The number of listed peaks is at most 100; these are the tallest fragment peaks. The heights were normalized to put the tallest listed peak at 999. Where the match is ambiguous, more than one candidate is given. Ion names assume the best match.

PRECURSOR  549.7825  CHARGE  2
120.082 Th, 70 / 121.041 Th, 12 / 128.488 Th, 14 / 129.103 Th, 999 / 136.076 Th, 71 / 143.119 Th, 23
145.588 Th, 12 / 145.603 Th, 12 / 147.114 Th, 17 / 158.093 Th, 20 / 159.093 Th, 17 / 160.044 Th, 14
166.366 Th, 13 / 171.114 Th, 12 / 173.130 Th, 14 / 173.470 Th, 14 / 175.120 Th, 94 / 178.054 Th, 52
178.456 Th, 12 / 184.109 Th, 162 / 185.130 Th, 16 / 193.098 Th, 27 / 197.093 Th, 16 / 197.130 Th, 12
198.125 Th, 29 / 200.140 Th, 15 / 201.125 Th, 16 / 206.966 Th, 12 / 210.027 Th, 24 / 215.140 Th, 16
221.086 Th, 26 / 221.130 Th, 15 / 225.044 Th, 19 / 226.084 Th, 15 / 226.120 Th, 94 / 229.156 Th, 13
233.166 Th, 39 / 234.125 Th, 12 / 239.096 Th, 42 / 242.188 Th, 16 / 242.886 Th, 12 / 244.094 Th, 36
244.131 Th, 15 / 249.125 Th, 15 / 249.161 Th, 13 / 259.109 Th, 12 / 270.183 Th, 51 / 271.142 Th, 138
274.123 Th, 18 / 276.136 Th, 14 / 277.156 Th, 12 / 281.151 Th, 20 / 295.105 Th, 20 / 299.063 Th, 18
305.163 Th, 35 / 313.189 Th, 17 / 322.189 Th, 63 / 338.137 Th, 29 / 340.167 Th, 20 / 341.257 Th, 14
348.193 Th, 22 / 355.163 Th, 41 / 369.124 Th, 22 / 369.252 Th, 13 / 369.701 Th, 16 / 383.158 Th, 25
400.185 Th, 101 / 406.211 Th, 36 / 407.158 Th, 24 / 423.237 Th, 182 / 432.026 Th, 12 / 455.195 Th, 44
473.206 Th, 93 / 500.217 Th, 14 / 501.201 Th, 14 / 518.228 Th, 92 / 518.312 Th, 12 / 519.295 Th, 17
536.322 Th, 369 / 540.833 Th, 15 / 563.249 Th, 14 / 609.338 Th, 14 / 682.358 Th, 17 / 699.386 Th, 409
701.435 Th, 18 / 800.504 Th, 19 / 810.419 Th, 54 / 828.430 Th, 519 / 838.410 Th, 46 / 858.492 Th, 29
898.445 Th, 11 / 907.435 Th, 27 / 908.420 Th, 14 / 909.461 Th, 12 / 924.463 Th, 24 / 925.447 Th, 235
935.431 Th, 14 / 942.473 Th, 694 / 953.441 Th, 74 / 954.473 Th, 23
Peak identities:
ion	m/z
y1 +R	175.120
y2 +F	322.189
y3 +T	423.237
y4 +L	536.322
y5 +Y	699.386
y6 +E	828.430
y7 +N	942.473
b2 +[Carbamidomethyl]-VN	271.142
b3 +E	400.185
b4 +Y	563.249
y1-NH3	158.093
y2-NH3	305.163
y3-NH3	406.211
y4-H2O	518.312
y4-NH3	519.295
y5-NH3	682.358
y6-H2O	810.419
y7-NH3	925.447
b3-NH3	383.158
a1	129.103
internal-LT-H2O	197.130
internal-LT	215.140
internal-TF-CO	221.130
internal-NE-H2O	226.084
internal-NE	244.094
internal-TF	249.125
internal-YL-CO	249.161
internal-YL	277.156
internal-NEY	407.158
Imm-F	120.082
Imm-Y	136.076
Interpretation: [Carbamidomethyl]-VNEYLTFR
Assignment confidence: 90%
Precursor error: -0.1 ppm
Matched intensity: 71%
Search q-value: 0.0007
From protein: Putative ABC-type transport system (ATPase component) (KsCSTR_20420, Q1Q2T1)
Position in protein: 91-98
Observed mass: 1097.550 Da
Order not shown by the fragments: none

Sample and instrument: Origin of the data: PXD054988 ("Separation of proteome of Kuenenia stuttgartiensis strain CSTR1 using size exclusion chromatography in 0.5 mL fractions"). The biological source of the sample is Candidatus Kuenenia stuttgartensis. Sample details: run type: fraction series; strain: CSTR1; material: cell extract; extract: size exclusion fraction F3 (0.5 mL); fraction: F3. Protease used: trypsin. Precursors were fragmented using HCD; instrument: Orbitrap Fusion.